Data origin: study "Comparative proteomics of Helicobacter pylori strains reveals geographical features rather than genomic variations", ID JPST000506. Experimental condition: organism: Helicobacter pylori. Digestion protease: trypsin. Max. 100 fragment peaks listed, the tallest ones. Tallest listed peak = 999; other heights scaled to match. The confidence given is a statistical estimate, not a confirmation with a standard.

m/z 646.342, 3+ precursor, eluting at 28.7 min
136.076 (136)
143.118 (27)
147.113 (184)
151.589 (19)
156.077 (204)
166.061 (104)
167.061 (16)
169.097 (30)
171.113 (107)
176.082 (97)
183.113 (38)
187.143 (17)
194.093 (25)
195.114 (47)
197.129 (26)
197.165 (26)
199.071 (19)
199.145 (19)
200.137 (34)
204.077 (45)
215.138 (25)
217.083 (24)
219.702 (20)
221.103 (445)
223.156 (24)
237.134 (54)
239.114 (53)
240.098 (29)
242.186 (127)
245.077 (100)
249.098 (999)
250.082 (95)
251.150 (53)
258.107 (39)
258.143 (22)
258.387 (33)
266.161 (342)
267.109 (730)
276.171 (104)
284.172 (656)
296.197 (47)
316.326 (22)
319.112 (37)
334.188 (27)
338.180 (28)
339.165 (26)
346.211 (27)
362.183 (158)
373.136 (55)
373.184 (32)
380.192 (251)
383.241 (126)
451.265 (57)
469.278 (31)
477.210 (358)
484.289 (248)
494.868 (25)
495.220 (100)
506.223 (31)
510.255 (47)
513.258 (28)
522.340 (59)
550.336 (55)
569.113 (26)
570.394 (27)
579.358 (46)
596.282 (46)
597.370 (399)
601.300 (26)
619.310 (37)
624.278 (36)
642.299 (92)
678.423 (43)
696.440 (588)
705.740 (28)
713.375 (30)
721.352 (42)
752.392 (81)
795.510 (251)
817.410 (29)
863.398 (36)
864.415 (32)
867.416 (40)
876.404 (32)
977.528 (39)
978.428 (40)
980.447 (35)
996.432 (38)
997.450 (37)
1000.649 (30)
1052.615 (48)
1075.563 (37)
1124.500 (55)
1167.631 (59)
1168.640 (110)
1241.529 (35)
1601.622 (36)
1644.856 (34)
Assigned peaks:
| m/z | ion |
|---|---|
| 147.113 | y1 +K |
| 284.172 | y2 +H |
| 383.241 | y3 +V |
| 484.289 | y4 +T |
| 597.370 | y5 +L |
| 696.440 | y6 +V |
| 795.510 | y7 +V |
| 1052.615 | y9 +EQ |
| 1167.631 | y10 +D |
| 267.109 | b2 +EH |
| 380.192 | b3 +L |
| 495.220 | b4 +D |
| 266.161 | y2-H2O |
| 579.358 | y5-H2O |
| 678.423 | y6-H2O |
| 249.098 | b2-H2O |
| 362.183 | b3-H2O |
| 477.210 | b4-H2O |
| 624.278 | b5-H2O |
| 996.432 | b8-H2O |
| 1124.500 | b9-H2O |
| 239.114 | a2 |
| 187.143 | LT-CO internal |
| 197.129 | LT-H2O internal |
| 199.145 | VV internal |
| 215.138 | LT internal |
| 217.083 | DE-CO internal |
| 223.156 | HL-CO internal |
| 237.134 | VH internal |
| 240.098 | EQ-H2O internal |
| 245.077 | DE internal |
| 251.150 | HL internal |
| 258.107 | EQ internal |
| 276.171 | FK internal |
| 338.180 | TVH internal |
| 373.136 | DEQ internal |
| 451.265 | LTVH internal |
| 506.223 | DFKD internal |
Interpretation: EHLDFKDEQVVLTVHK, probability 0.99
Mods: none
Chemical formula: C87H137N23O27
Monoisotopic mass: 1936.0054 Da
Share of listed intensity explained: 67%
Bond coverage: 12 of 15
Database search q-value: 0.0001
Taxon: Helicobacter pylori
Precursor neutral mass: 1936.004 Da
Residues the ladder does not order: E1-H2, F5-K6, E8-Q9